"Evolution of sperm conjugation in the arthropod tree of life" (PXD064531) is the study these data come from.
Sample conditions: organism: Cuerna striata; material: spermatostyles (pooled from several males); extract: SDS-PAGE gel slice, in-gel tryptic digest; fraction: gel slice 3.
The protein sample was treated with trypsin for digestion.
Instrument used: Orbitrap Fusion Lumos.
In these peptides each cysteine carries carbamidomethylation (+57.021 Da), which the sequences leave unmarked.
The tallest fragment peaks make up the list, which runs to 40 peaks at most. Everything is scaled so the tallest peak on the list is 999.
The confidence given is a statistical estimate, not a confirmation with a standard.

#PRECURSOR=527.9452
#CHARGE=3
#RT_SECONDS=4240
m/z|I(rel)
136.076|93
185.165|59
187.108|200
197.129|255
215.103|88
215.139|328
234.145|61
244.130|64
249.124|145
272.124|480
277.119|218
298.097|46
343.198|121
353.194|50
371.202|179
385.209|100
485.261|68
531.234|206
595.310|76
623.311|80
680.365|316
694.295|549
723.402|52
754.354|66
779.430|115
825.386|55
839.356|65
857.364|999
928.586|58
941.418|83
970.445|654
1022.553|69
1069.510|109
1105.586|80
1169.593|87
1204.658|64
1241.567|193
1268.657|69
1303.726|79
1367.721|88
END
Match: DVVVM(+15.99)ALDKPWHR
Confidence in the match: 0.90
Other contenders: none
Modified residues: oxidation on M5
Formula: C71H112N20O19S
Share of listed intensity explained: 15%
Bond coverage: 6 of 12
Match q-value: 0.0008
From protein: LIM zinc-binding domain-containing protein (g.16566, A0A1B6FL25)
Residues: 84-96
Residues whose order the peaks leave open: D1-V2, A6-D8, P10-R13
Annotated peaks:
* 595.310 = y_4
* 723.402 = y_5
* 1022.553 = y_8
* 1169.593 = y_9
* 1268.657 = y_10
* 1367.721 = y_11
* 215.103 = b_2
* 1105.586 = y_9-CH4SO
* 1204.658 = y_10-CH4SO
* 1303.726 = y_11-CH4SO
* 485.261 = b_9-H2O++
* 187.108 = a_2
Likely also present: EIVGDVLYYCHSK, 3+, precursor 528.26. Ions: y_2 234.145, y_3 371.202, y_4 531.234, y_5 694.295, y_6 857.364, y_7 970.445, y_8 1069.510, y_10 1241.567